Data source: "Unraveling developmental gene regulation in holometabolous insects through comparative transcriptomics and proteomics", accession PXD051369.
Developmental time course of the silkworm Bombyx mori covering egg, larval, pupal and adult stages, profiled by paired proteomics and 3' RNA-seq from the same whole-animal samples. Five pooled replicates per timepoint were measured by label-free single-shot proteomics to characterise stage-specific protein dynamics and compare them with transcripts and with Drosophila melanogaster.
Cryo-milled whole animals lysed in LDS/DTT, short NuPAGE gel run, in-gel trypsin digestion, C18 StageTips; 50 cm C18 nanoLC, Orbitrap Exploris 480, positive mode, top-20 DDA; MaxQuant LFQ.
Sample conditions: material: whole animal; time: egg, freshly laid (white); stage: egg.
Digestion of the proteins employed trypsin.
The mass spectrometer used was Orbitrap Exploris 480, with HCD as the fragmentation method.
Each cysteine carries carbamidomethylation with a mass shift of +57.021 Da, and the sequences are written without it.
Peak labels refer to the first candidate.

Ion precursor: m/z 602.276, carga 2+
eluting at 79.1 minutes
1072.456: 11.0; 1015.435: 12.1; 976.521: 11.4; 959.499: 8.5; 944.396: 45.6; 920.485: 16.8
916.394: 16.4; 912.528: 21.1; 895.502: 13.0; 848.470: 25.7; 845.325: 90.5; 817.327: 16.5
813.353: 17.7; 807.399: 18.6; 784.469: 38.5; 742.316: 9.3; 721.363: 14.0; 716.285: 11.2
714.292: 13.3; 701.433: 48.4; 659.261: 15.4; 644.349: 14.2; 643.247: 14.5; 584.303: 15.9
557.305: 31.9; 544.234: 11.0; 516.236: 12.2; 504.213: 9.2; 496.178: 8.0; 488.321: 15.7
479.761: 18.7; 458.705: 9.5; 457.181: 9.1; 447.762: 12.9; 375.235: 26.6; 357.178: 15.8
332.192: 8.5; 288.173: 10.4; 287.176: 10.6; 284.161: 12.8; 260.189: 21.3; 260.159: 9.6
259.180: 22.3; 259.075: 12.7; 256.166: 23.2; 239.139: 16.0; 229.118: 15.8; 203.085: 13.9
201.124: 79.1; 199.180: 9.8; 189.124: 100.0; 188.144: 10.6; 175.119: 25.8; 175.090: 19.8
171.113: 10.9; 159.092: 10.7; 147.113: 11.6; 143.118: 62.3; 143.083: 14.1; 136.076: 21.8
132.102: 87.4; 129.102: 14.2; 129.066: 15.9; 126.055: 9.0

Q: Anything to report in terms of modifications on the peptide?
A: None to report.

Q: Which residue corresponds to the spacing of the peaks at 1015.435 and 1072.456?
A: The step is 57.021; glycine (G) has residue mass 57.021 and matches it.

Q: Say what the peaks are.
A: 132.102 [y1], 189.124 [y2], 260.159 [y3], 203.085 [b2], 544.234 [b5], 659.261 [b6], 716.285 [b7], 845.325 [b8], 944.396 [b9], 1015.435 [b10], 1072.456 [b11], 171.113 [y2-H2O], 175.090 [a2], 516.236 [a5], 817.327 [a8], 916.394 [a9], 357.178 [GEVA internal], 457.181 [FGHD internal]

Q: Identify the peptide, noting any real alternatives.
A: MAFGHDGEVAGL (prob. 99%)